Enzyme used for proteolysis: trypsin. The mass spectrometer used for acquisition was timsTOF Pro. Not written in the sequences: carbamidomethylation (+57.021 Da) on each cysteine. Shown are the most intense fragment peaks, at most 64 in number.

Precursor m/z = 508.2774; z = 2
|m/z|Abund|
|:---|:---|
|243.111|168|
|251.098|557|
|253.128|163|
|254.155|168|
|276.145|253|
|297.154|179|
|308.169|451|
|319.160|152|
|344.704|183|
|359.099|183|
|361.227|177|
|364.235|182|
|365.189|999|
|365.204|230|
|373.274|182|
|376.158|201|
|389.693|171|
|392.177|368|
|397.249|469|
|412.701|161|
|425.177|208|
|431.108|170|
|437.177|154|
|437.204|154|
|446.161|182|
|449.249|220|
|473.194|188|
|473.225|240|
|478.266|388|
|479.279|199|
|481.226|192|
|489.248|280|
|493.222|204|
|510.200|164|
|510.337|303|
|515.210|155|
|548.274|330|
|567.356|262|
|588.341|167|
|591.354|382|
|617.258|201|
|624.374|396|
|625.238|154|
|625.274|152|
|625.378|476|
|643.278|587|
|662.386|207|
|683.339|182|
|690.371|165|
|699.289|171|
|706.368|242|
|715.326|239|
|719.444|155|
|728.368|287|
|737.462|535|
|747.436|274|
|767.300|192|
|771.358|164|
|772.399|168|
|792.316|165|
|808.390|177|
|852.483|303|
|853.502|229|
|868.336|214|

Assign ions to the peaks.
373.274 [y3 +ILK], 510.337 [y4 +H], 624.374 [y5 +N], 737.462 [y6 +I], 392.177 [b3 +DYI], 643.278 [b5 +NH], 625.274 [b5-H2O], 251.098 [a2]

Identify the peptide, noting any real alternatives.
DYINHILK
Estimated confidence: 95%

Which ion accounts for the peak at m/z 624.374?
The ion at m/z 624.374 is y5, corresponding to the last 5 residues (NHILK), charge 1+.

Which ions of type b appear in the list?
b3 and b5.